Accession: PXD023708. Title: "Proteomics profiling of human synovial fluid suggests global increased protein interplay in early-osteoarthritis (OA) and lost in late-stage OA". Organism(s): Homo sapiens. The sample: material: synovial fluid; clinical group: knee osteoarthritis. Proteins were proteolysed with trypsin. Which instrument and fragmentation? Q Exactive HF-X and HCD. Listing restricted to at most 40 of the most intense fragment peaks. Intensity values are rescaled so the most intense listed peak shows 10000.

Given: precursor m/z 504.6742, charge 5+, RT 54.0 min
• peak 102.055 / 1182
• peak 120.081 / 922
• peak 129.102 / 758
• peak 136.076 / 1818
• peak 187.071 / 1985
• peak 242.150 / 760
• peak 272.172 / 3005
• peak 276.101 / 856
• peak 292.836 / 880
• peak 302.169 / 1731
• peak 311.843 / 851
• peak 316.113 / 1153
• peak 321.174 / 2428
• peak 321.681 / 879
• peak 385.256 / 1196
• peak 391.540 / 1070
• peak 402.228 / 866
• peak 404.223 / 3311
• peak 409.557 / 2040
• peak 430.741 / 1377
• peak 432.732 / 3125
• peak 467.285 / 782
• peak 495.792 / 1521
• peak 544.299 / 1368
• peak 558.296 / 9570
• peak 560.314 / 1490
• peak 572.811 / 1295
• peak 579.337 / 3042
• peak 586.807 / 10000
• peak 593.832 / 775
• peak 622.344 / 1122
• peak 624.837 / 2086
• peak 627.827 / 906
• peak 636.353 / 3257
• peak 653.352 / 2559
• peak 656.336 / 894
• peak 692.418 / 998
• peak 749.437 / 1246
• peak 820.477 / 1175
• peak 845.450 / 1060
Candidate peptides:
  H(+57.02)RPRPYPPNVGEEIQIGHIPR, unlikely, 35%
  (+57.02)-HRPRPYPPNVGEEIQIGHIPR, unlikely, 10%
  HRPRPYPPNVGEE(+57.02)IQIGHIPR, unlikely, 10%
  HRPRPYPPNVGE(+57.02)EIQIGHIPR, unlikely, 5%
  something else, possible, 40%
Too few site-determining ions to place the modification firmly.
Precursor neutral mass: 2518.335 Da
Fragment ions (first sequence):
• peak 102.055 / 1182 "imm E"
• peak 120.081 / 922 "?"
• peak 129.102 / 758 "?"
• peak 136.076 / 1818 "imm Y"
• peak 187.071 / 1985 "GE internal"
• peak 242.150 / 760 "IQ internal"
• peak 272.172 / 3005 "y2"
• peak 276.101 / 856 "?"
• peak 292.836 / 880 "?"
• peak 302.169 / 1731 "?"
• peak 311.843 / 851 "?"
• peak 316.113 / 1153 "GEE internal"
• peak 321.174 / 2428 "b7 3+"
• peak 321.681 / 879 "?"
• peak 385.256 / 1196 "y3"
• peak 391.540 / 1070 "b9 3+"
• peak 402.228 / 866 "y7-NH3 2+"
• peak 404.223 / 3311 "?"
• peak 409.557 / 2040 "?"
• peak 430.741 / 1377 "?"
• peak 432.732 / 3125 "b6 2+"
• peak 467.285 / 782 "y8 2+"
• peak 495.792 / 1521 "?"
• peak 544.299 / 1368 "?"
• peak 558.296 / 9570 "?"
• peak 560.314 / 1490 "?"
• peak 572.811 / 1295 "?"
• peak 579.337 / 3042 "y5"
• peak 586.807 / 10000 "b9 2+"
• peak 593.832 / 775 "?"
• peak 622.344 / 1122 "?"
• peak 624.837 / 2086 "y11 2+"
• peak 627.827 / 906 "b10-NH3 2+"
• peak 636.353 / 3257 "?"
• peak 653.352 / 2559 "?"
• peak 656.336 / 894 "b11-NH3 2+"
• peak 692.418 / 998 "y6"
• peak 749.437 / 1246 "?"
• peak 820.477 / 1175 "y7"
• peak 845.450 / 1060 "?"